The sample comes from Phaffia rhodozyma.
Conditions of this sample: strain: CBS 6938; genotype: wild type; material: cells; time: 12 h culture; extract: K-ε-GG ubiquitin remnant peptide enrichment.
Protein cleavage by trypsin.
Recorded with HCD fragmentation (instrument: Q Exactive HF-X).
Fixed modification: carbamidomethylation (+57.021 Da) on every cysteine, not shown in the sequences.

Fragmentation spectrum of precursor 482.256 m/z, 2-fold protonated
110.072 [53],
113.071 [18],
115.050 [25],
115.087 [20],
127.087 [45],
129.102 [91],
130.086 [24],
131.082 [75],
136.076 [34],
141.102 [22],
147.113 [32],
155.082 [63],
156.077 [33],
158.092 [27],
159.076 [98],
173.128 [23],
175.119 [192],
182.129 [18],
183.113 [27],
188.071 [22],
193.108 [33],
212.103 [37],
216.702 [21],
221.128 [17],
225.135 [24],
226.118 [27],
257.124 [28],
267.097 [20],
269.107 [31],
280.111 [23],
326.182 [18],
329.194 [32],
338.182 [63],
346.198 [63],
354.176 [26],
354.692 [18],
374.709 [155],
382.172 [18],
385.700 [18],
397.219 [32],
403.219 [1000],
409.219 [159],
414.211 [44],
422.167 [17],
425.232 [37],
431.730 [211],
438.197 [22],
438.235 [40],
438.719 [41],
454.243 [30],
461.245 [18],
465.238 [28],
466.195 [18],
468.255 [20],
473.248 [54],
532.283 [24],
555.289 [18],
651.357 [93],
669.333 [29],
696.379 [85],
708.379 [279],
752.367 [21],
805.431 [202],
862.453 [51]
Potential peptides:
- TGPGK(gg)AYR, 99%
PTMs: a diglycine remnant of ubiquitin on K5
Explained intensity: 67%
Bond coverage: 7 of 7
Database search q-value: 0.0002
Taxon: Phaffia rhodozyma
Peak identities:
110.072 [53] ?,
113.071 [18] ?,
115.050 [25] ?,
115.087 [20] ?,
127.087 [45] GP-CO internal,
129.102 [91] ?,
130.086 [24] ?,
131.082 [75] a2,
136.076 [34] imm(Y),
141.102 [22] ?,
147.113 [32] ?,
155.082 [63] GP internal,
156.077 [33] ?,
158.092 [27] y1-NH3,
159.076 [98] b2,
173.128 [23] ?,
175.119 [192] y1,
182.129 [18] ?,
183.113 [27] ?,
188.071 [22] ?,
193.108 [33] ?,
212.103 [37] GPG internal,
216.702 [21] ?,
221.128 [17] ?,
225.135 [24] ?,
226.118 [27] ?,
257.124 [28] ?,
267.097 [20] ?,
269.107 [31] ?,
280.111 [23] ?,
326.182 [18] y4(2+),
329.194 [32] ?,
338.182 [63] y2,
346.198 [63] ?,
354.176 [26] ?,
354.692 [18] y5(2+),
374.709 [155] ?,
382.172 [18] ?,
385.700 [18] ?,
397.219 [32] PGK(gg) internal,
403.219 [1000] y6(2+),
409.219 [159] y3,
414.211 [44] ?,
422.167 [17] ?,
425.232 [37] ?,
431.730 [211] y7(2+),
438.197 [22] ?,
438.235 [40] ?,
438.719 [41] ?,
454.243 [30] GPGK(gg) internal,
461.245 [18] ?,
465.238 [28] ?,
466.195 [18] ?,
468.255 [20] PGK(gg)A internal,
473.248 [54] precursor-H2O(2+),
532.283 [24] ?,
555.289 [18] b5,
651.357 [93] y4,
669.333 [29] ?,
696.379 [85] ?,
708.379 [279] y5,
752.367 [21] ?,
805.431 [202] y6,
862.453 [51] y7